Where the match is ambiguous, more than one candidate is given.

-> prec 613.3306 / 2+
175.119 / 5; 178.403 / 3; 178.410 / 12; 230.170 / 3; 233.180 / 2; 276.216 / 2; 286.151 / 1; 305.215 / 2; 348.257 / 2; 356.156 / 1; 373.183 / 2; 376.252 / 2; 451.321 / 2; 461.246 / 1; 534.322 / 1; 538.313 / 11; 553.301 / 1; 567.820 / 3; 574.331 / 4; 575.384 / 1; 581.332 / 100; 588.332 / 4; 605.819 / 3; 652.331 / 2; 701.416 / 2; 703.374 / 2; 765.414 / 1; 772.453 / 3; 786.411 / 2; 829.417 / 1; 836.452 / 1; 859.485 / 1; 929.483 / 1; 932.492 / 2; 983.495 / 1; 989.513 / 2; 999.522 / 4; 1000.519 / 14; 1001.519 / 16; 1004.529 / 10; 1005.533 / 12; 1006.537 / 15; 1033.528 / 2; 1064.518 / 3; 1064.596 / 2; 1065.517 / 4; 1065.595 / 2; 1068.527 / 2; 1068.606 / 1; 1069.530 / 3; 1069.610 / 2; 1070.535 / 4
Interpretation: [TMTpro]-AM[Oxidation]EIASQR [fairly high]
Mods: a TMTpro tag on the N-terminus and oxidation on M2; Elemental formula: C44[13C]7H89N13[15N]2O17S; Mass error: +0.8 ppm; Intensity explained: 49%; Bond coverage: 6 of 7; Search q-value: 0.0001; Protein's organism: Homo sapiens; Observed mass: 1224.647 Da; Order not fixed by the main ion series: S6-Q7
Peak annotations:
- 581.332: parent-CH4SO^2
- 175.119: y(1)
- 574.331: y(5)
- 588.332: b(3)-CH4SO
- 772.453: b(5)-CH4SO
- 701.416: b(4)-CH4SO
- 376.252: b(1)
- 652.331: b(3)
- 348.257: a(1)
- 703.374: y(6)
- 373.183: y(3)-NH3
- 305.215: cleaved tag
- 786.411: y(7)-CH4SO
- 1033.528: b(7)-H2O
- 836.452: b(5)
- 859.485: b(6)-CH4SO
- 286.151: y(2)-NH3
- 765.414: b(4)
- 461.246: y(4)

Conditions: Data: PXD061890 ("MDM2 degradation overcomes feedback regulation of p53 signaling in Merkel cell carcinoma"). Organism(s): Homo sapiens. Digestion protease: trypsin. How were the spectra acquired? On Orbitrap Fusion Lumos, using HCD.